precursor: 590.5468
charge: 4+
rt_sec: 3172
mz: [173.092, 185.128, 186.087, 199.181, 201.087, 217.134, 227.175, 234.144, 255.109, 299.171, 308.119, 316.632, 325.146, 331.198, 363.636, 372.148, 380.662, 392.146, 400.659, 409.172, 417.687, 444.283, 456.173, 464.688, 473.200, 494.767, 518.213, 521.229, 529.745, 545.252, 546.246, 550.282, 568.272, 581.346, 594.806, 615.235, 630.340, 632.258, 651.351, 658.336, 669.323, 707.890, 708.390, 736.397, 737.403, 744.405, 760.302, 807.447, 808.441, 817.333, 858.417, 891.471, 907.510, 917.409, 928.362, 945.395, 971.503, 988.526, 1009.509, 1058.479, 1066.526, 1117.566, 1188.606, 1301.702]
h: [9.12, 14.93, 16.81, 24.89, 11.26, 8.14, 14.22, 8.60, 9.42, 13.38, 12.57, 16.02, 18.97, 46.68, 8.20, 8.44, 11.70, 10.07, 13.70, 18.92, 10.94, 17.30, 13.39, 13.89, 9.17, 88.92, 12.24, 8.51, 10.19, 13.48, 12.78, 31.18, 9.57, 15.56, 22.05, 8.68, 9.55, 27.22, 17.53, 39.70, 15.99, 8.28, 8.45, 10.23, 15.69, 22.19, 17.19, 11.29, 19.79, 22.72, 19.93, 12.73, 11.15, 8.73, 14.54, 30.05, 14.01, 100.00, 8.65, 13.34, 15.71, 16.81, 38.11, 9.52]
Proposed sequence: SC[Carbamidomethyl]RNNQGQLIAEPFYHLPSK, probability 99%
Modified residues: carbamidomethylation on C2
Chemical formula: C103H159N31O31S
Theoretical neutral mass: 2358.1539 Da
Intensity explained: 77%
Species: Homo sapiens
Measured neutral mass: 2358.158 Da
Fragment annotation: 234.14 (y2), 331.20 (y3), 444.28 (y4), 581.35 (y5), 744.41 (y6), 891.47 (y7), 988.53 (y8), 494.77 (y8^2+), 1117.57 (y9), 1188.61 (y10), 594.81 (y10^2+), 1301.70 (y11), 651.35 (y11^2+), 707.89 (y12^2+), 518.21 (b4), 632.26 (b5), 316.63 (b5^2+), 380.66 (b6^2+), 817.33 (b7), 409.17 (b7^2+), 945.40 (b8), 473.20 (b8^2+), 1058.48 (b9), 529.75 (b9^2+), 971.50 (y8-NH3), 550.28 (y9-H2O^2+), 615.24 (b5-NH3), 308.12 (b5-NH3^2+), 372.15 (b6-NH3^2+), 400.66 (b7-NH3^2+), 928.36 (b8-NH3), 464.69 (b8-NH3^2+), 521.23 (b9-NH3^2+), 173.09 (AE-CO internal), 185.13 (IA internal), 186.09 (QG internal), 199.18 (LI-CO internal), 201.09 (AE internal), 227.18 (LI internal), 299.17 (GQL internal), 545.25 (PFYH internal), 658.34 (PFYHL internal), 708.39 (y12^2+ isotope)

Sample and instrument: The sample analysed here came from Homo sapiens. Sample details: strain: U2OS; treatment: untreated; time: 0 h; extract: His10-SUMO-2 conjugate purification (denaturing). enzyme=trypsin. Fragmented using HCD.